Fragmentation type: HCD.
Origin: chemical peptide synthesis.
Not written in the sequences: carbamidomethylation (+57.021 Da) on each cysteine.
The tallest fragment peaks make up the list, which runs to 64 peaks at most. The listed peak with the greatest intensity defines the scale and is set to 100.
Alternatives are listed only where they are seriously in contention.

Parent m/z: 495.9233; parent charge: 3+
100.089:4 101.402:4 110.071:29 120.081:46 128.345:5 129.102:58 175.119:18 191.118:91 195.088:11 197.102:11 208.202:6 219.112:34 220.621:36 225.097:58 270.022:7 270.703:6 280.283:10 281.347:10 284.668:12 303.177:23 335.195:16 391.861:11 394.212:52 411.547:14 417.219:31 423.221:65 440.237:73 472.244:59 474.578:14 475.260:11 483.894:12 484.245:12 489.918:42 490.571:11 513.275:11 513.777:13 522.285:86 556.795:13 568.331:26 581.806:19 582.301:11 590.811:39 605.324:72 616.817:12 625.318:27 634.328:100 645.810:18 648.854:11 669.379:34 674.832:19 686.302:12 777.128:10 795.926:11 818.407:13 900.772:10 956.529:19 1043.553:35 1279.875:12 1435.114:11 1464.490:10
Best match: AFSHSSSLTKHQR - 0.99
Mods: none
Matched intensity: 70%
Bonds covered: 10 of 12
Observed mass: 1484.748 Da
Residues the ladder does not order: S6-L8
Marked peaks: 175.12 (y1+) | 303.18 (y2+) | 440.24 (y3+) | 220.62 (y3++) | 568.33 (y4+) | 284.67 (y4++) | 669.38 (y5+) | 335.20 (y5++) | 956.53 (y8+) | 1043.55 (y9+) | 522.29 (y9++) | 590.81 (y10++) | 394.21 (y10+++) | 634.33 (y11++) | 423.22 (y11+++) | 472.24 (y12+++) | 219.11 (b2+) | 513.28 (y9-H2O++) | 513.78 (y9-NH3++) | 581.81 (y10-H2O++) | 582.30 (y10-NH3++) | 625.32 (y11-H2O++) | 191.12 (a2+) | 489.92 (precursor-H2O+++) | 197.10 (SH-CO internal) | 225.10 (SH internal) | 110.07 (immonium H) | 120.08 (immonium F)